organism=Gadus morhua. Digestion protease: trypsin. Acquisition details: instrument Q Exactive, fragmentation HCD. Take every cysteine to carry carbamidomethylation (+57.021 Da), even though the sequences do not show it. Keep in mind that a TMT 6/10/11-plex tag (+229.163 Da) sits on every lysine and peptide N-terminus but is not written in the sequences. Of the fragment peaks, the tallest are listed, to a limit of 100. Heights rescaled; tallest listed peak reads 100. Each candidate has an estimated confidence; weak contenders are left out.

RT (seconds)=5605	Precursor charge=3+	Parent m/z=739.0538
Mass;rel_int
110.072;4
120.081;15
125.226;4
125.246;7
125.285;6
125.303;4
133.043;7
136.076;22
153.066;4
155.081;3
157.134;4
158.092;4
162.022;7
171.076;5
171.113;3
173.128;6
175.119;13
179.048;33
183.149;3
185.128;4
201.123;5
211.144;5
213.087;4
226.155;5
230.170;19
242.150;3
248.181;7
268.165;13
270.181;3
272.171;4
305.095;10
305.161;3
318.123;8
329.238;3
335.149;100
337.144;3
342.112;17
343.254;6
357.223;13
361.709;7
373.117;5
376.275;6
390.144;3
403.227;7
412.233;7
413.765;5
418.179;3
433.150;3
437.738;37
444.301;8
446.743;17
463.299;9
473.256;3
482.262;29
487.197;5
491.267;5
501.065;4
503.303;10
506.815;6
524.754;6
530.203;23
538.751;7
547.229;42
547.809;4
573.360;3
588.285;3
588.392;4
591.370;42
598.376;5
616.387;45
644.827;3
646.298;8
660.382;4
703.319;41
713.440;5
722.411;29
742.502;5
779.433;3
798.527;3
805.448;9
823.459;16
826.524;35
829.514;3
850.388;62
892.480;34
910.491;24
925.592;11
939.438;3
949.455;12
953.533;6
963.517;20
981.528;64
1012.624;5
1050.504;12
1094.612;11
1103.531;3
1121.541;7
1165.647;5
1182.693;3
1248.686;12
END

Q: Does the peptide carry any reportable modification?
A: No, none to report.

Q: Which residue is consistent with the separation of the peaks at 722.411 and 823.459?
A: The residue matching the gap of 101.048 is threonine (T), residue mass 101.048.

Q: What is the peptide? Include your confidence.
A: LTFMTSALATVFGVPDCR [0.99]

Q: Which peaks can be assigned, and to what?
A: 175.119 (y1+ +R), 335.149 (y2+ +C), 547.229 (y4+ +PD), 646.298 (y5+ +V), 703.319 (y6+ +G), 850.388 (y7+ +F), 949.455 (y8+ +V), 1050.504 (y9+ +T), 1121.541 (y10+ +A), 343.254 (b1+ +L), 444.301 (b2+ +T), 591.370 (b3+ +F), 722.411 (b4+ +M), 823.459 (b5+ +T), 910.491 (b6+ +S), 981.528 (b7+ +A), 1094.612 (b8+ +L), 1165.647 (b9+ +A), 158.092 (y1-NH3+), 318.123 (y2-NH3+), 433.150 (y3-NH3+), 530.203 (y4-NH3+), 1103.531 (y10-H2O+), 644.827 (y12-NH3++), 573.360 (b3-H2O+), 805.448 (b5-H2O+), 892.480 (b6-H2O+), 963.517 (b7-H2O+), 1248.686 (b10-H2O+), 953.533 (a7+), 157.134 (internal-AL-CO), 173.128 (internal-TV-CO), 185.128 (internal-AL), 201.123 (internal-TV), 213.087 (internal-PD), 373.117 (internal-PDC), 120.081 (F immonium), 133.043 (C(cam) immonium), 230.170 (cleaved tag)

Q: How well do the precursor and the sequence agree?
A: The computed m/z is 739.0533; the error is therefore +0.7 ppm.

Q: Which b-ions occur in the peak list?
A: b1, b2, b3, b4, b5, b6, b7, b8 and b9.